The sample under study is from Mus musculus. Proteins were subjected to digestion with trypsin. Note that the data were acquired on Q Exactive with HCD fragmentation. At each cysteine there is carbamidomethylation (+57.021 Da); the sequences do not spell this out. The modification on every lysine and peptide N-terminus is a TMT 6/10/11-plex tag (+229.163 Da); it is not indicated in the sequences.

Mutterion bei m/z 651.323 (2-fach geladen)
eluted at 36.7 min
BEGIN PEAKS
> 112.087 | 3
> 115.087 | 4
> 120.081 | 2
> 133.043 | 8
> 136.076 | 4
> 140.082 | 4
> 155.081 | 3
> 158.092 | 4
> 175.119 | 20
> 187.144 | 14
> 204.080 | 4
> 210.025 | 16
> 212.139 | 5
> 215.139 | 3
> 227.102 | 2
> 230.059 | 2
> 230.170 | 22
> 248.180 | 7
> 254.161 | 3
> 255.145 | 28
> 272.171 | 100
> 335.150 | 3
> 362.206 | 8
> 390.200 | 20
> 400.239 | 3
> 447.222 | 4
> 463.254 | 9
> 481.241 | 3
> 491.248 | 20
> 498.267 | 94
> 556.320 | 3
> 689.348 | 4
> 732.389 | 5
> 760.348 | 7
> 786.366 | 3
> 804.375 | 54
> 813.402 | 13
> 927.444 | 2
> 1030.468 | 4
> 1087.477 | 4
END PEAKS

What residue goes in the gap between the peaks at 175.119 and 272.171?
A difference of 97.052 is observed; it matches proline (P), residue mass 97.053.

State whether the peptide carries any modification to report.
No, none.

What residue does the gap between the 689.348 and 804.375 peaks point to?
Measured gap 115.027 versus residue mass 115.027: a match to aspartate (D).

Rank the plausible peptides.
* CTPTDPEPR	99%

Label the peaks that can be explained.
112.087 is imm R-NH3, 133.043 is imm C(cam), 158.092 is y1-NH3, 175.119 is y1, 227.102 is int PE, 230.170 is cleaved tag, 254.161 is y2-H2O, 255.145 is y2-NH3, 272.171 is y2, 362.206 is a1, 390.200 is b1, 463.254 is a2, 481.241 is y4-NH3, 491.248 is b2, 498.267 is y4, 689.348 is b4, 786.366 is b5-H2O, 804.375 is b5, 1030.468 is b7

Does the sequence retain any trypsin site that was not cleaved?
Zero missed sites.

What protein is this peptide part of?
Alpha-1-syntrophin (Snta1, Q61234), residues 220 to 228.

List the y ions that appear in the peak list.
y1, y2 and y4.

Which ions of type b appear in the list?
b1, b2, b4, b5 and b7.